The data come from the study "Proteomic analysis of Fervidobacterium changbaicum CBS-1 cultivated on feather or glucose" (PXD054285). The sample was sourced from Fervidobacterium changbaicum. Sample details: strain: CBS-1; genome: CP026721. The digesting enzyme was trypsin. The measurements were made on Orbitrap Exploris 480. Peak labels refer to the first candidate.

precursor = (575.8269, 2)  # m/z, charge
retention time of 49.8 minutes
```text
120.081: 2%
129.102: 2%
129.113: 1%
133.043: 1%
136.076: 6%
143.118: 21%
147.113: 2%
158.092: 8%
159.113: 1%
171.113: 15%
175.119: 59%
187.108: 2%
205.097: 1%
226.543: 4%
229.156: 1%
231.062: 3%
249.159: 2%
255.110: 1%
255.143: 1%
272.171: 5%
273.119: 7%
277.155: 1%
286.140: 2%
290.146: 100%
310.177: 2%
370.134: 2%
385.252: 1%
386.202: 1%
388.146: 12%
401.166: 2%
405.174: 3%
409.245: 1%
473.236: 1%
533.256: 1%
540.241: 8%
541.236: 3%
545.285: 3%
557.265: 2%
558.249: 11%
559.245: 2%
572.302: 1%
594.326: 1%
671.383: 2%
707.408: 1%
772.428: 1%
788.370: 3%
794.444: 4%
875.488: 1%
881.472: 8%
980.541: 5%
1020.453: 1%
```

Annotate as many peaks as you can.
mz,ion
147.11,y1
310.18,y2
409.25,y3
594.33,y5
707.41,y6
794.44,y7
881.47,y8
980.54,y9
171.11,b2
129.10,y1-H2O
143.12,a2
386.20,int. SLNA
136.08,imm Y

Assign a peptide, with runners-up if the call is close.
AVVSSLNAVYK, 99%

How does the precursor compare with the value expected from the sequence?
m/z calculated: 575.8270. Resulting error: -0.1 ppm.